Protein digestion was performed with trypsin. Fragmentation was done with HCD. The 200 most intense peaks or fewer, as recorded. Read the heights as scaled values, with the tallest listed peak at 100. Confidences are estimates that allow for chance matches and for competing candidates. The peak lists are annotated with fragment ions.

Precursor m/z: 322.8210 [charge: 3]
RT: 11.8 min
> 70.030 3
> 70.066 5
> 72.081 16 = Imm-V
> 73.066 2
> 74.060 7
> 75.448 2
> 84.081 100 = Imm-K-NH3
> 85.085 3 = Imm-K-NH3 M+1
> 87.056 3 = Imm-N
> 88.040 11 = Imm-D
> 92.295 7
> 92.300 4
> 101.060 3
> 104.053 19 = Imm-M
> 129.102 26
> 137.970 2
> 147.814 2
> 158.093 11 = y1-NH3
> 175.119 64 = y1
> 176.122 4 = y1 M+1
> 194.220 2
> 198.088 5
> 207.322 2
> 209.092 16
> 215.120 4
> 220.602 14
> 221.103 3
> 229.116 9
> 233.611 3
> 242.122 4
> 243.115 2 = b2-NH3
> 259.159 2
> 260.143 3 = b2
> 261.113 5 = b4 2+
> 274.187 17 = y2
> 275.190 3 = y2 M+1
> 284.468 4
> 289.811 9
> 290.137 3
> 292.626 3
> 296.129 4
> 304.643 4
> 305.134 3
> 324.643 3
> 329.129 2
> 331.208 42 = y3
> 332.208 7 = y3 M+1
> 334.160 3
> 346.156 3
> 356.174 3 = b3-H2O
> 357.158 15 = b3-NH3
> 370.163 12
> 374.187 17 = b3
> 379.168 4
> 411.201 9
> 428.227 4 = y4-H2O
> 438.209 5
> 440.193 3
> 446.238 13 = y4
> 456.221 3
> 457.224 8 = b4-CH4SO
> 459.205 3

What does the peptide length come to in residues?
It has 8 residues.

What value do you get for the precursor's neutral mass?
965.441 Da, calculated as (m/z − 1.00728) × 3.

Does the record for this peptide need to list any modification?
Yes. Mods: oxidation on M4.

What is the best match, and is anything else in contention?
KMNM[Oxidation]DGVR
Certainty: confident, 99%